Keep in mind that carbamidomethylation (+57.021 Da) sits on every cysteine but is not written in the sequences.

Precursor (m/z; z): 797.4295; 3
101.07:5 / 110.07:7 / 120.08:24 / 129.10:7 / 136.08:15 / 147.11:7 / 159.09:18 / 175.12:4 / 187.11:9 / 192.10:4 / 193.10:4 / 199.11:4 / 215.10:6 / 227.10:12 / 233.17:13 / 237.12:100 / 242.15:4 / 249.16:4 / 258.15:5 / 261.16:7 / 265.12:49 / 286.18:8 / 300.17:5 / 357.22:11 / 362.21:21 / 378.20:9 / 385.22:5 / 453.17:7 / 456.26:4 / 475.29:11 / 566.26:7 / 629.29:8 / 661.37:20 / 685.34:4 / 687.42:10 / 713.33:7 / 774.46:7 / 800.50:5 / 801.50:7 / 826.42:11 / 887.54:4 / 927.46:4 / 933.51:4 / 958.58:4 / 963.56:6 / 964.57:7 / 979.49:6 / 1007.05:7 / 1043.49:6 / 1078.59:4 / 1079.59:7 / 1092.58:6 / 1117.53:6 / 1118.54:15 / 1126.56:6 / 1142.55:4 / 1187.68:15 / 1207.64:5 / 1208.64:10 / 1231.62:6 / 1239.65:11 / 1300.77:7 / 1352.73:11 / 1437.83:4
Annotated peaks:
  147.11 y1
  362.21 y3
  475.29 y4
  661.37 y5
  774.46 y6
  887.54 y7
  958.58 y8
  1187.68 y10
  1300.77 y11
  1437.83 y12
  933.51 y16++
  1007.05 y17++
  265.12 b2
  378.20 b3
  129.10 y1-H2O
  258.15 y2-NH3
  237.12 a2
  233.17 internal IF-CO
  261.16 internal IF
  300.17 internal IW
  101.07 immonium Q
  110.07 immonium H
  120.08 immonium F
  136.08 immonium Y
  159.09 immonium W
Peptide call: TYIFIDEAHITQALIWLSQK
Assignment confidence: almost certain, 99%
Modifications: none; Molecular formula: C113H172N26O31; Calculated monoisotopic mass: 2389.2682 Da; Error: -0.6 ppm; Bonds covered: 13 of 19; Protein: Alpha-2-macroglobulin (LOC113922167, A0A6J2D0A8); Protein positions: 1055-1074; Protein's organism: Zalophus californianus; Measured neutral mass: 2389.267 Da; Stretches of unproven order: T1-Y2, I5-A8, T11-Q12, S18-Q19

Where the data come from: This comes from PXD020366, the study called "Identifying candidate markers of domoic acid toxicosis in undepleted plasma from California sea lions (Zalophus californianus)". Taxon: Zalophus californianus. Plasma diluted, reduced (DTT), alkylated (chloroacetamide), LysC/trypsin digested, C18 spin-column cleanup; nanoLC C18 65 min gradient on Orbitrap Fusion Lumos, positive mode, data-dependent HCD, high-resolution MS1 and MS2, label-free MS1 quantification. Sample details: material: plasma, undepleted. Proteolysis: trypsin. The peptides were measured on Orbitrap Fusion Lumos.